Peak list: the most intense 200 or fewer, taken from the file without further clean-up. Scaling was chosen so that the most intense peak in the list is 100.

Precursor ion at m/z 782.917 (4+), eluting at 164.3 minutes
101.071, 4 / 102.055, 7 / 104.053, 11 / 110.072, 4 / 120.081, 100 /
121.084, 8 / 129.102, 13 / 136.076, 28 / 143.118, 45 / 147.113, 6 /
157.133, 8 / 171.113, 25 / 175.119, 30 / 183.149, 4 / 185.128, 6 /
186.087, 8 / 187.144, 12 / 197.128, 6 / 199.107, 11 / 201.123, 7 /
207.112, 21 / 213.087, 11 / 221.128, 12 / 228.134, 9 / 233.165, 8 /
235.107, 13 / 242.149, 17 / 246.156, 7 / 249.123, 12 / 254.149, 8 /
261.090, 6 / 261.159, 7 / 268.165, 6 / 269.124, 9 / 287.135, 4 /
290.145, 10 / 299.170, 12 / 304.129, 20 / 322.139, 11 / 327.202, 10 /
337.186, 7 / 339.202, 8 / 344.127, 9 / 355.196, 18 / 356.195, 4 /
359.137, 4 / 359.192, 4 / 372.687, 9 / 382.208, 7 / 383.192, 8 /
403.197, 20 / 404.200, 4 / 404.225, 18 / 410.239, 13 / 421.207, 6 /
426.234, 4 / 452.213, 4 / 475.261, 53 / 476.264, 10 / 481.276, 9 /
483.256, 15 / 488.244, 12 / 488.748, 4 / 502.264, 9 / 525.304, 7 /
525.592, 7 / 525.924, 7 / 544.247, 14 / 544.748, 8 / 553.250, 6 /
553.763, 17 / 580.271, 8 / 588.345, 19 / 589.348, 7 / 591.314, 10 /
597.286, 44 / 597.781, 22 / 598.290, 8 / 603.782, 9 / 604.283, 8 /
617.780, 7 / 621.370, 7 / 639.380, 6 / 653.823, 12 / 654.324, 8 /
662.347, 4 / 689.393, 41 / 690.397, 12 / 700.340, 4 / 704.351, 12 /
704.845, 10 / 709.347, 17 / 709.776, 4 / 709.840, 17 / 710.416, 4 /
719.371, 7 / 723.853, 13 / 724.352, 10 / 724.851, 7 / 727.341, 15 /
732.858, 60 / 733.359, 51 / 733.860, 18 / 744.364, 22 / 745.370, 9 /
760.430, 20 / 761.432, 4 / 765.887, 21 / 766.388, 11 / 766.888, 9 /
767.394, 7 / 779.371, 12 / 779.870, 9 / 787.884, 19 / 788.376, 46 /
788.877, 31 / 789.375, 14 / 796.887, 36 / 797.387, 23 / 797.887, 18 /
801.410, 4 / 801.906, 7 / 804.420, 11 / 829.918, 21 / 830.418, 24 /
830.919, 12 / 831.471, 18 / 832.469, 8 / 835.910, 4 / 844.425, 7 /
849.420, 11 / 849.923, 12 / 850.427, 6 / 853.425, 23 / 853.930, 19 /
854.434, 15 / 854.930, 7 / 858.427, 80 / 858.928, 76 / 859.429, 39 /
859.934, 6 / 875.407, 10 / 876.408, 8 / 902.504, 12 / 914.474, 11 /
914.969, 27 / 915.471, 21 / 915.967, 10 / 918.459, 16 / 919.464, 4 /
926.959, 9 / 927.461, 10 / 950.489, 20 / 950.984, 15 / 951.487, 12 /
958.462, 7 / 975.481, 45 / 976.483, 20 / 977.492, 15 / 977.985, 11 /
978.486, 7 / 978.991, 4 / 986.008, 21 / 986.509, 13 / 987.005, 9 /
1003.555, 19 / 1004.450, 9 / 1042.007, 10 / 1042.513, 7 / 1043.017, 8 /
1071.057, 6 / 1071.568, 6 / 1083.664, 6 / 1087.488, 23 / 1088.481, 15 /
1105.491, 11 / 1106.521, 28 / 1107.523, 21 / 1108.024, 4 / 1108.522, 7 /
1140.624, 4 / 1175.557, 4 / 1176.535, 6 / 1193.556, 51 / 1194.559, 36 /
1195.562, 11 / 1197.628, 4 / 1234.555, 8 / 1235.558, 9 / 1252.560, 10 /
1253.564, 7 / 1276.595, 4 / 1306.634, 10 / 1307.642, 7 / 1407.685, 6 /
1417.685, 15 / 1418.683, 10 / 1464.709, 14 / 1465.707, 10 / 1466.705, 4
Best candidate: AYSVVAAGVGLGLAALGGAIGM(diox)GHTAAATIAGTAR
Match confidence: fairly confident, 85%
Intensity explained: 37%
Backbone bonds with an ion: 26 of 34
Peak identities:
imm M	104.053
imm H	110.072
imm Y	136.076
y1	175.119
int. GGA	186.087
a2	207.112
int. AGV	228.134
b2	235.107
int. VAA	242.149
y2	246.156
int. VAAG	299.170
b3-H2O	304.129
b3	322.139
int. GVGL	327.202
b4-H2O	403.197
b4-H2O isotope	404.200
y4	404.225
b4	421.207
y5	475.261
y5 isotope	476.264
b5-H2O	502.264
y6	588.345
y6 isotope	589.348
b6	591.314
b7	662.347
y7	689.393
y7 isotope	690.397
y15-H2O++	700.340
y15++	709.347
b8	719.371
y8	760.430
y8 isotope	761.432
y16++	765.887
y16++ isotope	766.388
y16++ 2nd isotope	766.888
y16++ 3rd isotope	767.394
y17++	801.410
y17++ isotope	801.906
y18++	829.918
y18++ isotope	830.418
y18++ 2nd isotope	830.919
y9	831.471
y9 isotope	832.469
y19-H2O++	849.420
y19-H2O++ isotope	849.923
y19-H2O++ 2nd isotope	850.427
y19++	858.427
y19++ isotope	858.928
y19++ 2nd isotope	859.429
y19++ 3rd isotope	859.934
y10	902.504
y20++	914.969
y20++ isotope	915.471
y20++ 2nd isotope	915.967
y21++	950.489
y21++ isotope	950.984
y21++ 2nd isotope	951.487
y22++	986.008
y22++ isotope	986.509
y22++ 2nd isotope	987.005
y11	1003.555
y24++	1071.057
y13	1197.628
y15	1417.685
y15 isotope	1418.683

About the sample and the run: Peptides were produced with trypsin as the protease.